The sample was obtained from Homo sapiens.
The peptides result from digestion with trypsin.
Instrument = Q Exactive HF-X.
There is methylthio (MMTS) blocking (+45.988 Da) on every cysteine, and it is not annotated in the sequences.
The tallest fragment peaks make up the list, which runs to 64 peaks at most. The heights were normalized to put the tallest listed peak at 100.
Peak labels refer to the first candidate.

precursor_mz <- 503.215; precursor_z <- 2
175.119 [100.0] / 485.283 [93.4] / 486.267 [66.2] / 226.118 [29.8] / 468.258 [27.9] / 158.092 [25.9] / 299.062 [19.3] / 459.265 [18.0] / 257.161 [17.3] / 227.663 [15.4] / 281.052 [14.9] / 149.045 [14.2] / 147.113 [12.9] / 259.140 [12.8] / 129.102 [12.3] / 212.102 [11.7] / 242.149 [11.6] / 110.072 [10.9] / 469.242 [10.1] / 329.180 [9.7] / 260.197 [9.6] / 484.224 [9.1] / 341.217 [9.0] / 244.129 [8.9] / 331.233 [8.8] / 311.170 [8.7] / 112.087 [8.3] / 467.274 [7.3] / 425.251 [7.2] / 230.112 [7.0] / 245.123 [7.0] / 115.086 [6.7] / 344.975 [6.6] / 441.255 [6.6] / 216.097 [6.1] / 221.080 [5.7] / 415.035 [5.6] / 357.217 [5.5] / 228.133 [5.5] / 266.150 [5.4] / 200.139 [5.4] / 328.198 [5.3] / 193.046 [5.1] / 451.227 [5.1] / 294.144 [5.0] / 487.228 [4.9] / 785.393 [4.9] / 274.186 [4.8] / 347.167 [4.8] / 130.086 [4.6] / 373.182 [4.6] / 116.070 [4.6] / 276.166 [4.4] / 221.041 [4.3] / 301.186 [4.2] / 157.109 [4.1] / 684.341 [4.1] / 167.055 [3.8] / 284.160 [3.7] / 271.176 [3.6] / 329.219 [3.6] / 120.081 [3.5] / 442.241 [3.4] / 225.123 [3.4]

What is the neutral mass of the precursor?
The m/z less the proton mass (1.00728), all multiplied by 2, is 1004.415 Da.

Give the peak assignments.
175.12 [y1], 347.17 [y3], 484.22 [y4], 684.34 [y6], 785.39 [y7], 221.04 [b2], 157.11 [y1-H2O], 158.09 [y1-NH3], 193.05 [a2], 110.07 [imm H], 112.09 [imm R-NH3]

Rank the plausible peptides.
ACTSIHGDR
Confidence in the match: firm, 98%

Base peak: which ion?
The ion y1 accounts for m/z 175.119: the last residue (R), charge 1+.